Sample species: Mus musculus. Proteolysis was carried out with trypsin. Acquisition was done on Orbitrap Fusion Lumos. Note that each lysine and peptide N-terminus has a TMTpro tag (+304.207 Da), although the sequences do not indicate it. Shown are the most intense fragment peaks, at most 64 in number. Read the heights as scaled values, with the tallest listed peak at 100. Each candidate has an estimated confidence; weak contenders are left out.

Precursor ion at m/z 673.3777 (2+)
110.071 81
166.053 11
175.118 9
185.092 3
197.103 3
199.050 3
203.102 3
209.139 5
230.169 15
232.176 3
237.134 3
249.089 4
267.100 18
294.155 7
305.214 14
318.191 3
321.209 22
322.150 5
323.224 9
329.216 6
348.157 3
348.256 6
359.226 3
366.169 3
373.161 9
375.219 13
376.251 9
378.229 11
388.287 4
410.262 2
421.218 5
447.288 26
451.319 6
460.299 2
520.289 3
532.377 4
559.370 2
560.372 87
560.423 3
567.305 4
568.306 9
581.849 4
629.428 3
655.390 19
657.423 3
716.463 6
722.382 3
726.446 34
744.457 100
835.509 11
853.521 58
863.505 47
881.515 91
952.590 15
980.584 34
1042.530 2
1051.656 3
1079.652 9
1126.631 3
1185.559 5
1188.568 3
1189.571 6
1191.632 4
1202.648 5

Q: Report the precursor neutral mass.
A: (m/z − 1.00728) × 2 = 1344.741 Da.

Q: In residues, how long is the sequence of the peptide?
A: Peptide length = 10 residues.

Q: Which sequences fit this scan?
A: AALPSHVVTM[Oxidation], probability 99%

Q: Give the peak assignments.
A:
| m/z | ion |
|---|---|
| 166.053 | y1 +M[Oxidation] |
| 267.100 | y2 +T |
| 366.169 | y3 +V |
| 376.251 | b1 +A |
| 447.288 | b2 +A |
| 560.372 | b3 +L |
| 657.423 | b4 +P |
| 744.457 | b5 +S |
| 881.515 | b6 +H |
| 980.584 | b7 +V |
| 1079.652 | b8 +V |
| 203.102 | y2-CH4SO |
| 249.089 | y2-H2O |
| 348.157 | y3-H2O |
| 722.382 | y7-CH4SO |
| 726.446 | b5-H2O |
| 863.505 | b6-H2O |
| 581.849 | b9-H2O++ |
| 348.256 | a1 |
| 532.377 | a3 |
| 629.428 | a4 |
| 716.463 | a5 |
| 853.521 | a6 |
| 952.590 | a7 |
| 1051.656 | a8 |
| 185.092 | int. PS |
| 209.139 | int. HV-CO |
| 237.134 | int. HV |
| 322.150 | int. PSH |
| 421.218 | int. PSHV |
| 520.289 | int. PSHVV |
| 110.071 | Imm-H |
| 305.214 | intact tag |

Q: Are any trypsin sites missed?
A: Count: 0.

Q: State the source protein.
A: Citrate synthase, mitochondrial (Cs, Q9CZU6), residues 145 to 154 (not unique: other genes encoding it, 1).

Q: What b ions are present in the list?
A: b1, b2, b3, b4, b5, b6, b7 and b8.